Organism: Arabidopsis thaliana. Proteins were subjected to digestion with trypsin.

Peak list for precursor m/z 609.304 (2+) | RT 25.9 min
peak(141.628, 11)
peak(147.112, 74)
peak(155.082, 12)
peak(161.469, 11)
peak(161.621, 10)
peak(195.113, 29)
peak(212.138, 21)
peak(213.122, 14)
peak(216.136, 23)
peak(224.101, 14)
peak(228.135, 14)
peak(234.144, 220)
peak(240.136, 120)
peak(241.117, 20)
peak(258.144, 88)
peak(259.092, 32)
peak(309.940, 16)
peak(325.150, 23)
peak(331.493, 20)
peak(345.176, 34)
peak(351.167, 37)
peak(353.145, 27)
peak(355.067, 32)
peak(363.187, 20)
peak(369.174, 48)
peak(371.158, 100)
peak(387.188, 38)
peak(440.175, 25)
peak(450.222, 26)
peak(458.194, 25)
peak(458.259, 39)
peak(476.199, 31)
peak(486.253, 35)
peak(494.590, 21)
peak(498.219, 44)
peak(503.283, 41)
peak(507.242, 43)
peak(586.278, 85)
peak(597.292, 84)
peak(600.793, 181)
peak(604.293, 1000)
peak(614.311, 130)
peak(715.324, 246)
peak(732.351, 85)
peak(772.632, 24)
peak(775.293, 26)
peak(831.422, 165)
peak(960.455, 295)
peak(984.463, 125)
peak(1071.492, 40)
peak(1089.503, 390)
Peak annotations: {"604.29": "y6", "1089.50": "y10", "960.46": "y9", "715.32": "y7-NH3", "234.14": "y2", "600.79": "precursor-NH3^2+", "831.42": "y8", "614.31": "b5", "984.46": "b9", "240.14": "b2-H2O", "371.16": "int(PGSE)", "258.14": "b2", "586.28": "y6-H2O", "732.35": "y7", "597.29": "b5-NH3", "147.11": "y1", "369.17": "b3-H2O", "507.24": "y5", "1071.49": "b10", "458.26": "a4", "387.19": "b3", "486.25": "b4", "345.18": "y3-H2O", "259.09": "int(EE)", "450.22": "y4", "216.14": "y2-H2O", "241.12": "b2-NH3", "363.19": "y3", "228.14": "int(VQ)", "155.08": "int(PG)"}
Assignment: KEEVQPGSESK (near certain)
Calculated monoisotopic mass: 1216.5935 Da
Explained intensity: 88%
Bonds covered: 10 of 10
Measured neutral mass: 1216.593 Da